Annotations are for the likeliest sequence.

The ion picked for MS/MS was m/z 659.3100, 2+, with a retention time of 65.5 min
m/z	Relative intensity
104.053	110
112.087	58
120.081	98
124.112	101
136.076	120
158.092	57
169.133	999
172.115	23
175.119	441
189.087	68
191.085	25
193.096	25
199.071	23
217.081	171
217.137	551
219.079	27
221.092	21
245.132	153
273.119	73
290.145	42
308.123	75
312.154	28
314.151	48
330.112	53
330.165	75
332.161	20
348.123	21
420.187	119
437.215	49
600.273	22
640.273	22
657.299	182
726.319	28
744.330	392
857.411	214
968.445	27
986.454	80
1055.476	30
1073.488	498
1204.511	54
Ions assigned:
m/z 175.119: y1+ +R
m/z 290.145: y2+ +D
m/z 437.215: y3+ +F
m/z 600.273: y4+ +Y
m/z 744.330: y6+ +GS
m/z 857.411: y7+ +I
m/z 986.454: y8+ +E
m/z 1073.488: y9+ +S
m/z 1204.511: y10+ +M
m/z 245.132: b2+ +LM
m/z 332.161: b3+ +S
m/z 158.092: y1-NH3+
m/z 273.119: y2-NH3+
m/z 420.187: y3-NH3+
m/z 726.319: y6-H2O+
m/z 968.445: y8-H2O+
m/z 1055.476: y9-H2O+
m/z 314.151: b3-H2O+
m/z 217.137: a2+
m/z 189.087: int SE-CO
m/z 191.085: int MS-CO
m/z 199.071: int SE-H2O
m/z 217.081: int SE
m/z 219.079: int MS
m/z 308.123: int GSY
m/z 312.154: int SEI-H2O
m/z 330.112: int MSE-H2O
m/z 330.165: int SEI
m/z 348.123: int MSE
m/z 104.053: M immonium
m/z 112.087: R-NH3 immonium
m/z 120.081: F immonium
m/z 136.076: Y immonium
Proposed peptide: LMSEIGSYFDR
Estimated confidence: strong
Also possible: LMSEISGYFDR [very weak]
These differ by one swap of neighbours.
PTMs: none
Molecular formula: C58H88N14O19S
Monoisotopic mass: 1316.6071 Da
Error: -1.2 ppm
Matched intensity: 74%
Cleavages seen: 9 of 10
Measured neutral mass: 1316.605 Da

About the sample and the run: Sample origin: Phormidium rubidum A09DM. Acetone-precipitated pure phycocyanin, urea, TCEP reduction, iodoacetamide alkylation, Trypsin/Lys-C digestion; nano C18 reversed-phase LC, Q Exactive Plus data-dependent MS/MS with stepped collision energy. Sample details: strain: A09DM; material: purified phycocyanin; extract: Trypsin/Lys-C digest. The peptides result from digestion with trypsin.